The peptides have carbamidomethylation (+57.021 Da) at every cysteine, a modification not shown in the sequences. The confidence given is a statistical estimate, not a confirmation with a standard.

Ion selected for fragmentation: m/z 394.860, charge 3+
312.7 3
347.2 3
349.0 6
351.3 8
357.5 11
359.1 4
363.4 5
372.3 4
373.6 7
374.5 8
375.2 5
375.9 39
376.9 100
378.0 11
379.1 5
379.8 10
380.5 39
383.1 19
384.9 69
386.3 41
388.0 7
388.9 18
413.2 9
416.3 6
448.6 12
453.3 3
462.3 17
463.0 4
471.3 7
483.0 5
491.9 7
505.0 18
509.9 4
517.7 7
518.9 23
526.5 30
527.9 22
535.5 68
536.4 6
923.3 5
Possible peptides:
1. QLDGSM(+15.99)STVTK (98%)
Modified residues: oxidation on M6
Calculated mass: 1181.5598 Da
Interpreted peaks: b3 (357.5); y4 (448.6); b10-H2O++ (509.9); b10++ or y10-H2O++ (518.9); y10++ (527.9); y5 (535.5); y5 13C (536.4)

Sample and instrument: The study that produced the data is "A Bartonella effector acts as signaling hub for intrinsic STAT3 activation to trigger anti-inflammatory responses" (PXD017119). Sample species: Mus musculus. The sample: strain: JAWS II; extract: TiO2 phosphopeptide enrichment. The mass spectrometer was LTQ Orbitrap Elite. Fragment masses are of low resolution, good to about 0.5 m/z.